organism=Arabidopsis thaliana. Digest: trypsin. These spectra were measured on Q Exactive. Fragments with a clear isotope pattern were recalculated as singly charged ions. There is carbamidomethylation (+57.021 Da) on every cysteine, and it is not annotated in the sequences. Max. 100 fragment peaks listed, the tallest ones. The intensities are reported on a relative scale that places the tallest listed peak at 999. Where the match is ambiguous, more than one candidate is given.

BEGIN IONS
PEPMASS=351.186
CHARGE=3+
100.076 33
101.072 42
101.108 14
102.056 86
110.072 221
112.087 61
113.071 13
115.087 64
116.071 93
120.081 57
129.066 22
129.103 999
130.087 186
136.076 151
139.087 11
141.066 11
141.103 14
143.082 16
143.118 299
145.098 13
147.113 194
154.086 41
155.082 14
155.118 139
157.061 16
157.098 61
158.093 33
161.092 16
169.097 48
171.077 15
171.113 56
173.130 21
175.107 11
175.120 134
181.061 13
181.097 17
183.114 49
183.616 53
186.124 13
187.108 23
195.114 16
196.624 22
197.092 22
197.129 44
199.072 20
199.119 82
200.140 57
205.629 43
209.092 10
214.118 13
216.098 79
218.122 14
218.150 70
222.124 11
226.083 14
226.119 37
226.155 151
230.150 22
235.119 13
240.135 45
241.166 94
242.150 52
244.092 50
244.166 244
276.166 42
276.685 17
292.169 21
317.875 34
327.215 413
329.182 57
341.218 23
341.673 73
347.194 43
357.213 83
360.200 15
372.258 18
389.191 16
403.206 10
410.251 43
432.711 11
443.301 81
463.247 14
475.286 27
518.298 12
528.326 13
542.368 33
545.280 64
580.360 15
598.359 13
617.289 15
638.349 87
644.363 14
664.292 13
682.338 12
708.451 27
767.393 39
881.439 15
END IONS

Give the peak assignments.
Imm-K: 101.108
Imm-E: 102.056
y1-H2O: 129.103
y1-NH3: 130.087
Imm-Y: 136.076
a2: 143.118
y1: 147.113
b2: 171.113
y2-H2O: 200.140
y2: 218.150
y3-H2O: 329.182
y3: 347.194
y7-NH3 2+: 432.711
y4: 475.286
y5: 638.349
y6: 767.393
y7: 881.439

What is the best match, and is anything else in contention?
AVNEYKEAK 99%

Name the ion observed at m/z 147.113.
m/z 147.113 = y1; the last residue (K), charge 1+.

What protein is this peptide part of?
5-methyltetrahydropteroyltriglutamate--homocysteine methyltransferase 1 (MS1, O50008), residues 137 to 145 (other genes whose proteins hold it: 6).

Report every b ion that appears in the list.
b2.

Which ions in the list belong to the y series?
y1, y2, y3, y4, y5, y6 and y7.